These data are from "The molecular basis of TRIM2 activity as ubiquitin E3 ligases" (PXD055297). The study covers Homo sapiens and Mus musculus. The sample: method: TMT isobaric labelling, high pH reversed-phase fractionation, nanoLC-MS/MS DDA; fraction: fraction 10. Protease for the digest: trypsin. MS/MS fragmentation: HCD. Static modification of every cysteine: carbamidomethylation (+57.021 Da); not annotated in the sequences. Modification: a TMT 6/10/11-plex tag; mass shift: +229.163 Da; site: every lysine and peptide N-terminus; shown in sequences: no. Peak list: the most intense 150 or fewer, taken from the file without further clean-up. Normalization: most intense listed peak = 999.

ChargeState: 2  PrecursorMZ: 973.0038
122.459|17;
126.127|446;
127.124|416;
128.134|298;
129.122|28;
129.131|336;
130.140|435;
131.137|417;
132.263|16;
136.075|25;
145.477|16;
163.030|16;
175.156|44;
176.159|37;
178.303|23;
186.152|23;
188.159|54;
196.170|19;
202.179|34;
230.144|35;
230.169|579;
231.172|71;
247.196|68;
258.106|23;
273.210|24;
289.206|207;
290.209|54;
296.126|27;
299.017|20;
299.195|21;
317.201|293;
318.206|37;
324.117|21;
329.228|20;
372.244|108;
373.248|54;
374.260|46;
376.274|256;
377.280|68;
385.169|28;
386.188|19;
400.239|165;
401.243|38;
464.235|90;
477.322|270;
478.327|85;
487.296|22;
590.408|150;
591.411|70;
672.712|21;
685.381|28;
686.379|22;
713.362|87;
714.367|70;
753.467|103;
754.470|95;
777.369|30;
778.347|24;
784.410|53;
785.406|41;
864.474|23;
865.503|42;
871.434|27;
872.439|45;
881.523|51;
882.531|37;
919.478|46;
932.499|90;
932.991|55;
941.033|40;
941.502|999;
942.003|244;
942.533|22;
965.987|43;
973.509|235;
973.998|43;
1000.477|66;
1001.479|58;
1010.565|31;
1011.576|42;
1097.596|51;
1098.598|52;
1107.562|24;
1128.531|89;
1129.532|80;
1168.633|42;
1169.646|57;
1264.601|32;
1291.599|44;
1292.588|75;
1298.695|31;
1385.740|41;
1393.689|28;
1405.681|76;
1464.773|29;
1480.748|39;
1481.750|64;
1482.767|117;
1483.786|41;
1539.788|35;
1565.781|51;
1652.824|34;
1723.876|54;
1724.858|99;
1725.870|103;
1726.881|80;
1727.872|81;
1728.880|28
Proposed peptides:
  SM(ox)PSEASEQYLTK	near certain
PTMs: oxidation on M2 | Calculated mass: 1943.9916 Da | Precursor mass error: +0.7 ppm | Intensity explained: 59% | Cleavages seen: 10 of 12 | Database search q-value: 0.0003 | Protein match: Neuronal cell adhesion molecule (Nrcam, Q810U4) | Organism: Mus musculus | Observed mass: 1943.993 Da | Residues whose order the peaks leave open: P3-E5
Fragment ions:
y1 376.274
y2 477.322
y3 590.408
y4 753.467
y5 881.523
y6 1010.565
y7 1097.596
y8 1168.633
y11 1481.750
b1 317.201
b2 464.235
b5 777.369
b2-CH4SO 400.239
b5-CH4SO 713.362
b7-CH4SO 871.434
b8-CH4SO 1000.477
b9-CH4SO 1128.531
b10-CH4SO 1291.599
a1 289.206
int PSEA 385.169
Imm-Y 136.075
tag ion 230.169
reporter 126.127
reporter 127.124
reporter 128.134
reporter 129.131
reporter 130.140
reporter 131.137
tag ion isotope 231.172
a1 isotope 290.209
b1 isotope 318.206
y1 isotope 377.280
b2-CH4SO isotope 401.243
y2 isotope 478.327
y3 isotope 591.411
b5-CH4SO isotope 714.367
y4 isotope 754.470
y5 isotope 882.531
b8-CH4SO isotope 1001.479
y7 isotope 1098.598
b9-CH4SO isotope 1129.532
y8 isotope 1169.646